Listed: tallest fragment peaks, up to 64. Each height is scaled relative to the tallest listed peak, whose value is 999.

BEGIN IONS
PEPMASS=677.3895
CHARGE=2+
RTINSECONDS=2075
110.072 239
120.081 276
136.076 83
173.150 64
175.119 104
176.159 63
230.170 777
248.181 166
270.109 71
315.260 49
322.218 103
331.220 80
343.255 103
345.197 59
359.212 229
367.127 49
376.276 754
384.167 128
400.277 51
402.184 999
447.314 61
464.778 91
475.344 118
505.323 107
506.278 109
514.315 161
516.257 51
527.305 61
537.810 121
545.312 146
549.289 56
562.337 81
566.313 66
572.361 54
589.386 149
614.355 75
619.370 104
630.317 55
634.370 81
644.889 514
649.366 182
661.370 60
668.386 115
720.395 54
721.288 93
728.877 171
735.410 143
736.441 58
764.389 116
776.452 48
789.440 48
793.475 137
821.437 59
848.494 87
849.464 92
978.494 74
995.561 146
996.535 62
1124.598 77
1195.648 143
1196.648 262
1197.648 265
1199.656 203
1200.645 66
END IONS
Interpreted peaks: 120.08: immonium F, 230.17: tag ion, 331.22: a1, 359.21: b1, 376.28: y1, 505.32: y2, 506.28: b2, 619.37: b3, 634.37: y3, 668.39: precursor-H2O^2, 735.41: y4, 848.49: y5, 849.46: b5, 978.49: b6, 995.56: y6
Best candidate: [TMT6plex]-EFLTEEK[TMT6plex]
Match confidence: 99%
Precursor error: +3.8 ppm
Explained intensity: 34%

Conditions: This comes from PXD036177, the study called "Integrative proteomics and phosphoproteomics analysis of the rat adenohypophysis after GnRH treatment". The sample originates from Rattus norvegicus. Sample conditions: material: adenohypophysis; multiplexed conditions: negative control and GnRH (gonadorelin) treated. The proteins underwent trypsin digestion. Spectra from Q Exactive HF, fragmentation method HCD.